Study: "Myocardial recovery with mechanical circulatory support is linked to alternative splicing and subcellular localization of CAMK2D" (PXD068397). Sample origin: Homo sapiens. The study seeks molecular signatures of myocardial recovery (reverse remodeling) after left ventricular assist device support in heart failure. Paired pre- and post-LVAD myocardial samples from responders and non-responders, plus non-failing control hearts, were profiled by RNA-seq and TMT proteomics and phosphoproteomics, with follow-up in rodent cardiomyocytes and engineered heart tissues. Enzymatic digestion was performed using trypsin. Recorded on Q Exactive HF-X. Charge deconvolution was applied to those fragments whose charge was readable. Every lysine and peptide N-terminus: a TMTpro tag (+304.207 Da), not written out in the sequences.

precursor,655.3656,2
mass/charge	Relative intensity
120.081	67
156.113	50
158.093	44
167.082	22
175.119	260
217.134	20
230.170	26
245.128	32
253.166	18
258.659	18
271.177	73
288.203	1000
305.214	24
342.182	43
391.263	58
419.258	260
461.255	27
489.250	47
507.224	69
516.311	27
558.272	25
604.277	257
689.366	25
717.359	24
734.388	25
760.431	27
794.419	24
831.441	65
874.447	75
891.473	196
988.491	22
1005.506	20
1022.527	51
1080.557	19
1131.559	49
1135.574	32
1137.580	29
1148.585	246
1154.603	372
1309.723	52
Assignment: NPPFFDIR [high]
Molecular formula: C56[13C]7H93N13[15N]2O15
Mass error: +1.2 ppm
Share of listed intensity explained: 72%
Bonds covered: 5 of 7
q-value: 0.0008
From protein: Titin (TTN, Q8WZ42)
Protein positions: 9078-9085
Observed mass: 1308.717 Da
Annotation:
- 288.203: y2
- 419.258: b1
- 175.119: y1
- 604.277: int. PPFFD
- 891.473: y7
- 874.447: y7-17
- 271.177: y2-17
- 507.224: int. PFFD
- 120.081: F immonium
- 391.263: a1
- 1309.723: prec
- 1022.527: b6
- 489.250: int. PPFF
- 158.093: y1-17
- 342.182: int. PPF
- 245.128: int. PF
- 516.311: b2
- 760.431: b4
- 717.359: int. PPFFDI
- 794.419: y6
- 305.214: intact tag
- 217.134: int. PF-28
- 1005.506: b6-17